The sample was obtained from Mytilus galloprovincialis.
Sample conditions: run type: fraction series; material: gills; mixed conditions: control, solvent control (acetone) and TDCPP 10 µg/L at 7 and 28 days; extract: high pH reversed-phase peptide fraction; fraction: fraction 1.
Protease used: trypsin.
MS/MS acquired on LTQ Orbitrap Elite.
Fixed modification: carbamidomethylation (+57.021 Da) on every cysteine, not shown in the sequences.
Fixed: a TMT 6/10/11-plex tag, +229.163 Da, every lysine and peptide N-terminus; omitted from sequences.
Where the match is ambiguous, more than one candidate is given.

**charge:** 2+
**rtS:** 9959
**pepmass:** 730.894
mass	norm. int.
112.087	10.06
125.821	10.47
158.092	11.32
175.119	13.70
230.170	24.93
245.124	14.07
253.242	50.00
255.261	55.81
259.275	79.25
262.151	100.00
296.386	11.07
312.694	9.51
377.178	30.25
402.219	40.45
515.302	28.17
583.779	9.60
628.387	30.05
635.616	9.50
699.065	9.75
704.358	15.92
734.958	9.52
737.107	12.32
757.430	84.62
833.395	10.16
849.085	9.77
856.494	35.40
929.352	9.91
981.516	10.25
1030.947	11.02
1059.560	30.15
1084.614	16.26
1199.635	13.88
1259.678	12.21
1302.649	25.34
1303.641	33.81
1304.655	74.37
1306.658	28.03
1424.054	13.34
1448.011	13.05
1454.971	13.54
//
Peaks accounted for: 112.087: R-17 immonium | 158.092: y1-17 | 175.119: y1 | 230.170: cleaved tag | 245.124: y2-17 | 262.151: y2 | 377.178: y3 | 402.219: b2 | 515.302: b3 | 628.387: b4 | 704.358: y6 | 757.430: b5 | 833.395: y7 | 856.494: b6 | 1059.560: y9 | 1084.614: b8 | 1199.635: b9
Putative IDs:
- GDILEVLDDSR 0.99
Modifications: only the fixed ones | Intensity explained: 49% | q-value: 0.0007 | Observed mass: 1459.773 Da | Residues the ladder does not order: G1-D2, L7-D8